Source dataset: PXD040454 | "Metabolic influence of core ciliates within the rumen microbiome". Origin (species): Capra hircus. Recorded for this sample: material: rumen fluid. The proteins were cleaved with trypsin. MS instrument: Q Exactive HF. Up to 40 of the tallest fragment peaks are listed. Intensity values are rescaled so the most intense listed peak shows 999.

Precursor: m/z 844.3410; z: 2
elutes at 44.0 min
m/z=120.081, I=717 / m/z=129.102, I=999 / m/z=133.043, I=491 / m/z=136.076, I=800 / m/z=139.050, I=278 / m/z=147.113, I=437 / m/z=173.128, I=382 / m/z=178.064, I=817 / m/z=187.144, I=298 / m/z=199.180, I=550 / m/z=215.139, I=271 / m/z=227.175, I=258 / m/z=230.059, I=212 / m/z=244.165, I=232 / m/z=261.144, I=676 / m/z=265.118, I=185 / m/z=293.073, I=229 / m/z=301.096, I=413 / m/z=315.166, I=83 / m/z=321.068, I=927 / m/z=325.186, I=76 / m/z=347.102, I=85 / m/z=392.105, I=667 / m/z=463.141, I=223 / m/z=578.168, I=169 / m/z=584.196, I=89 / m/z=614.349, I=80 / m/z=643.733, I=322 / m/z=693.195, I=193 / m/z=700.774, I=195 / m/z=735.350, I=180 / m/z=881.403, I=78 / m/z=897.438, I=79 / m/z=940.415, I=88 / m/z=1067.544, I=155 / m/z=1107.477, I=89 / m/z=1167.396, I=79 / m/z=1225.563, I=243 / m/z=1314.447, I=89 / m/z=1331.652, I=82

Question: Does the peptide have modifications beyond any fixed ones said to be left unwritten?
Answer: Yes. What should be reported: carbamidomethylation on C1, carbamidomethylation on C2 and carbamidomethylation on C10.

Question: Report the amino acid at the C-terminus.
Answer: It is glutamate (E).

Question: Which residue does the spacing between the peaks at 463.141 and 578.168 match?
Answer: The separation is 115.027, consistent with aspartate (D) at residue mass 115.027.

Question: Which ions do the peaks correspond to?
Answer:
Imm-F	120.081
a1	133.043
y2	261.144
a2	293.073
internal-KEG	315.166
b2	321.068
internal-EGC[+57.0215]	347.102
b3	392.105
b4	463.141
b5	578.168
b10++	584.196
b6	693.195
b11	1314.447

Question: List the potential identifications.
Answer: C[+57.0215]C[+57.0215]AADDKEGC[+57.0215]FLLE 0.99

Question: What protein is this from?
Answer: Albumin (B3VHM9), residues 557 to 570; the same sequence is also encoded elsewhere (other genes: 2).

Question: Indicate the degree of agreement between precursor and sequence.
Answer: The m/z should be 844.3417 in theory, so the error is -0.8 ppm.